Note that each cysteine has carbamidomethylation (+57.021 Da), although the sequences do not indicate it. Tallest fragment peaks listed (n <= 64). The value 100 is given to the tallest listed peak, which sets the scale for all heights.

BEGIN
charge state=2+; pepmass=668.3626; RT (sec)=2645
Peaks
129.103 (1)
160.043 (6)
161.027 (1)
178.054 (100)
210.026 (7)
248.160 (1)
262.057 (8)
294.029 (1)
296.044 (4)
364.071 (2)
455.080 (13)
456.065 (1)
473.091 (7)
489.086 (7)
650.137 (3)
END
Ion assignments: 129.103 y1-H2O, 248.160 y2
Possible peptides:
1) KLQEALEFETK (tentative)
Precursor neutral mass: 1334.711 Da

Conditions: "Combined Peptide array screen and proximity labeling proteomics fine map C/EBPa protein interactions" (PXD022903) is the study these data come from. The sample comes from Homo sapiens. Recorded for this sample: strain: NB4; material: cells; extract: neutravidin pulldown of biotinylated proteins; method: BioID, label-free DDA, Q Exactive HF-X. The protein sample was treated with trypsin for digestion. The fragmentation method was HCD.